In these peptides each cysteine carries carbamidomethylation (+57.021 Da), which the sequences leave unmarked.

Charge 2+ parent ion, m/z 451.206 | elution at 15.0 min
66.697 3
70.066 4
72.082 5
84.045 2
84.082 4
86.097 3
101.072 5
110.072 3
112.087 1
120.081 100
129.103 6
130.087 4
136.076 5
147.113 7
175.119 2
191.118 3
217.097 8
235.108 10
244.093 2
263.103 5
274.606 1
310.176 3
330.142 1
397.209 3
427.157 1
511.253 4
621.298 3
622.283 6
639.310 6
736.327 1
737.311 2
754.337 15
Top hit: FDQNSYK
Confidence in the match: high, 99%
Modified residues: none; Chemical formula: C40H56N10O14; Explained intensity: 85%; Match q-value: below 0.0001; Protein match: DNA gyrase subunit B (gyrB, A1AZ36); Organism: Paracoccus denitrificans; Neutral mass: 900.397 Da
Explained peaks:
147.113 y1
310.176 y2
397.209 y3
511.253 y4
639.310 y5
754.337 y6
263.103 b2
129.103 y1-H2O
130.087 y1-NH3
621.298 y5-H2O
622.283 y5-NH3
736.327 y6-H2O
737.311 y6-NH3
235.108 a2
244.093 int DQ
330.142 int QNS
84.045 immonium Q-NH3
84.082 immonium K-NH3
101.072 immonium Q
120.081 immonium F
136.076 immonium Y

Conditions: Source species: Paracoccus denitrificans PD1222. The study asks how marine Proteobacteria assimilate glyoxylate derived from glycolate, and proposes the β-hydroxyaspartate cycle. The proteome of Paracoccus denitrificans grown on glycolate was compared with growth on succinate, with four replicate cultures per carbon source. Sample details: strain: PD1222; material: cells; time: mid-exponential phase; extract: SDS lysate, tryptic peptides (SP3). Enzyme: trypsin. Spectra were acquired on Q Exactive.